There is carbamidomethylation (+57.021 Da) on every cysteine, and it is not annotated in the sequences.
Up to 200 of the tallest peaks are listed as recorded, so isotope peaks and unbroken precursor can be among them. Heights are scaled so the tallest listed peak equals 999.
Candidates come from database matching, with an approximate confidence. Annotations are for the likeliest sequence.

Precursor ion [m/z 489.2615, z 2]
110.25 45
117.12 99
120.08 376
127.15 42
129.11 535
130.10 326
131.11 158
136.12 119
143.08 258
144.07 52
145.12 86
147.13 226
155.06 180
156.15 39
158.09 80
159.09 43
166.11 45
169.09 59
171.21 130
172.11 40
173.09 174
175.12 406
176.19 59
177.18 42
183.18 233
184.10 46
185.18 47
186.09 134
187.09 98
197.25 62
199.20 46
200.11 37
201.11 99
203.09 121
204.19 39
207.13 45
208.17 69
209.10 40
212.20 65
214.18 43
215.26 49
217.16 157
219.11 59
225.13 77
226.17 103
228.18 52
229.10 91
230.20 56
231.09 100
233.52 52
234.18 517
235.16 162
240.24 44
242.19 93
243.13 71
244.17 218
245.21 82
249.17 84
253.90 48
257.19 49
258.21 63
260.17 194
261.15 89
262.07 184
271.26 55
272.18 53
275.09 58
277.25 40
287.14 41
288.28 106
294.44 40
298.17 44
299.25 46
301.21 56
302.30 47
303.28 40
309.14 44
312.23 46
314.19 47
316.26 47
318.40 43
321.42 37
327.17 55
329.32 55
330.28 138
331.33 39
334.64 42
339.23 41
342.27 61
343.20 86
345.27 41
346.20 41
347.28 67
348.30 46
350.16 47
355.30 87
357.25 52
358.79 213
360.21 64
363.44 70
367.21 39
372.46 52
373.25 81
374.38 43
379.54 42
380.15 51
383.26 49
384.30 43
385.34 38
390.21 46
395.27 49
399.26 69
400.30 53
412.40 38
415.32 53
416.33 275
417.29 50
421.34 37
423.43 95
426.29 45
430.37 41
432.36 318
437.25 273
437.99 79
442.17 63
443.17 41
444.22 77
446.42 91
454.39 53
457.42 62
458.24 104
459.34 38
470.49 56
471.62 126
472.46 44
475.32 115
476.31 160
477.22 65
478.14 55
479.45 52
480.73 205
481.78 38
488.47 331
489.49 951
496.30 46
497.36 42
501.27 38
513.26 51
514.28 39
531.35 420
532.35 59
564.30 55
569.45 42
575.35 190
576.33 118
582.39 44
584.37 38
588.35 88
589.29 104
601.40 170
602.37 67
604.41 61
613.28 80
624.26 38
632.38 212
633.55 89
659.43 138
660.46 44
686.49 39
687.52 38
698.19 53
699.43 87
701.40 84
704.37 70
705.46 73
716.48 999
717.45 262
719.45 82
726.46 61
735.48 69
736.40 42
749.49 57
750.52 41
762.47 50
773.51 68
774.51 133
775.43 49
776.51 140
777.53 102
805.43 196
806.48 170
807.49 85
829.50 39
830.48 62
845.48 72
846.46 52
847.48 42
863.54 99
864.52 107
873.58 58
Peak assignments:
mz,ion
175.12,y(1)+ +R
288.28,y(2)+ +L
416.33,y(3)+ +Q
531.35,y(4)+ +D
659.43,y(5)+ +K
330.28,y(5)++
716.48,y(6)+ +G
358.79,y(6)++
863.54,y(7)+ +F
432.36,y(7)++
262.07,b(2)+ +NF
699.43,y(6)-NH3+
244.17,b(2)-H2O+
301.21,b(3)-H2O+
234.18,a(2)+
120.08,immonium F
417.29,y(3)+ 13C
532.35,y(4)+ 13C
660.46,y(5)+ 13C
717.45,y(6)+ 13C
Candidate: NFGKDQLR (firm, 99%)
Modified residues: none; Calculated mass: 976.5090 Da; Share of listed intensity explained: 25%; Precursor neutral mass: 976.508 Da; Residues the ladder does not order: none

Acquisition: The sample derives from Buchnera aphidicola str. APS (Acyrthosiphon pisum). Buchnera cells isolated from pea aphids, lysed (lysozyme, EDTA, Triton, DNase), pH 10, 5000g spins, 30,000g pellet in TET buffer; SDS-PAGE bands excised; C18 nanoLC-MS/MS on Orbitrap Fusion, HCD; SEQUEST/Proteome Discoverer. Conditions of this sample: strain: APS (symbiont of Acyrthosiphon pisum); material: Buchnera cells isolated from pea aphids; host: Acyrthosiphon pisum line LSR1, 4th instar. The sample was digested using trypsin. Instrument for these spectra: Orbitrap Fusion. The fragment scans are low resolution (about ±0.5 m/z).